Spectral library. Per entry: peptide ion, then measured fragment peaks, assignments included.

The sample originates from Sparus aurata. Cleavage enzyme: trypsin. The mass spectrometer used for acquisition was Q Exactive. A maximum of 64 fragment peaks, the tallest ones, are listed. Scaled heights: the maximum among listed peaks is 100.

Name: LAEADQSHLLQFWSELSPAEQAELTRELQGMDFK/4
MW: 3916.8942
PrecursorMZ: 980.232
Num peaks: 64
294.180 59 y2
298.138 8 PAE internal
306.159 8 FW-CO internal
314.169 11 b3
329.144 7 AEQ internal
330.164 7 SEL internal
334.154 10 FW internal
385.149 7
409.207 12 y3
426.197 8 PAEQ internal
453.207 8
471.216 7
588.311 12
597.268 20 y5
603.807 18 b11++
654.988 12 y17+++
664.354 20
677.340 12 b12++
770.379 10 b13++
770.883 11 b13++ M+1
779.379 15
835.392 9
852.381 12 b8
869.410 8 b15-H2O++
878.452 7
883.461 11
897.932 7 y15++
933.954 9
945.514 7
965.474 47 b9
981.979 100 y17++
996.547 8
1016.985 7 y18-NH3++
1022.485 13
1025.495 82 y18++
1043.541 9
1078.550 37 b10
1082.036 32 y19++
1137.548 8 y20-H2O++
1146.557 22 y20++
1164.674 10
1175.616 67
1181.066 8 y21-H2O++
1181.570 13 y21-NH3++
1190.073 61 y21++
1192.667 23
1206.608 45 b11
1224.593 10 y10
1240.593 9
1283.115 18 y22++
1325.676 8 a12
1327.687 9
1337.677 8 y11
1353.675 48 b12
1356.651 14 y23++
1360.697 14
1365.632 14
1479.722 8
1537.758 13 y13
1539.758 11 b13
1555.786 8
1669.776 15
1756.813 13
1962.954 8 y17
Confidence: 99%

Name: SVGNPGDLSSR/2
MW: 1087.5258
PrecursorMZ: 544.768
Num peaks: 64
84.045 26
84.081 47
86.097 93 L/I immonium
87.056 14 N immonium
88.039 6 D immonium
101.071 16
102.055 13
104.053 6
110.071 28
112.087 6 R-NH3 immonium
115.087 8
119.081 12
120.081 11
127.050 7
129.066 9
129.102 51
130.086 16
136.075 12
141.065 6
147.112 26
157.060 7
157.133 7
158.092 7 y1-NH3
159.112 100 a2
166.086 8
171.112 7
172.071 7 GN internal
175.118 32 y1
185.128 6
185.164 19
186.087 6
187.107 45 b2
195.076 6
201.123 8 LS internal
212.102 7 NP internal
213.159 13
215.138 9
226.118 7 b3-H2O
230.113 12
244.128 11 b3
270.107 6 PGD internal
313.149 12
349.182 8 y3
366.187 38 y7++
369.224 7
462.266 16 y4
489.277 7
494.761 5
511.817 15
537.939 8
538.276 9
559.283 7 y5-H2O
577.292 6 y5
602.360 6
616.325 7
634.313 15 y6
645.365 13
673.338 6
730.417 6
731.365 76 y7
765.876 8
859.458 12
874.460 6
902.430 34 y9
Confidence: 99%

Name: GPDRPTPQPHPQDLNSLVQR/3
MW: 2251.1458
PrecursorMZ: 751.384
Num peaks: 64
155.081 16 b2
175.119 28 y1
183.076 8
185.164 12
199.179 12
200.102 12
201.122 13 SL internal
207.123 27 PH-CO internal
209.139 20
212.102 8
216.097 7
226.117 19 PQ internal
229.117 12 DL internal
235.118 21 PH internal
237.134 18
244.165 7
248.159 8
270.107 11 b3
282.895 9
286.138 16
341.144 10 PQD internal
416.225 8
425.211 19 b8++
428.285 8
442.027 8
473.739 11 b9++
527.292 10
528.265 18
542.268 28 b10++
551.288 19
551.788 26
585.315 43 y10++
592.323 9
609.323 21
610.324 32
624.309 8 b6
661.687 8 y17+++
702.367 13 y12++
712.336 10 b13++
716.845 8
734.368 8
741.867 18
742.365 20
745.384 12 precursor-H2O+++
745.715 21 precursor-NH3+++
785.830 8
821.421 12 a8
829.489 19 y7
849.418 60 b8
895.493 9
944.513 22 y8
962.527 7
1055.534 15 y9-NH3
1072.570 13 y9
1083.530 51 b10
1100.560 14
1101.565 36
1169.625 100 y10
1264.582 23
1274.613 7
1275.620 8
1301.637 7
1335.628 8
1768.123 10
Confidence: 90%